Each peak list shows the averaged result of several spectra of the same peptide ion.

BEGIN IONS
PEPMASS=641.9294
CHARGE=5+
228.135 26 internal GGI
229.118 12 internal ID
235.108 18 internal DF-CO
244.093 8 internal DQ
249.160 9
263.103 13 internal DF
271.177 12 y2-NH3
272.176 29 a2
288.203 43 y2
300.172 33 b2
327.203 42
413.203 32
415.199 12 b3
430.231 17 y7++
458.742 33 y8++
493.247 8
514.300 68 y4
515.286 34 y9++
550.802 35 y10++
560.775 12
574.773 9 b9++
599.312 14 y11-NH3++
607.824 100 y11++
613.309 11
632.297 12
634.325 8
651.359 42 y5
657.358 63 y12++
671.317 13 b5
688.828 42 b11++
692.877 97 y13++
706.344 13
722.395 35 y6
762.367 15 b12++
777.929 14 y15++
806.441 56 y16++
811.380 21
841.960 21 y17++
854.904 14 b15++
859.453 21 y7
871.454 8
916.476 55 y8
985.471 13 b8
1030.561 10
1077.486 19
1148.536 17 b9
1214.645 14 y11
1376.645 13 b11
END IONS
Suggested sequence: LWDQQGKEYIDFAGGIAVNALGHAHPELR 0.99
Mods: none
Elemental formula: C145H217N41O42
Calculated mass: 3204.6105 Da
Species: Escherichia coli

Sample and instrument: Sample origin: Escherichia coli. Frag. method: HCD.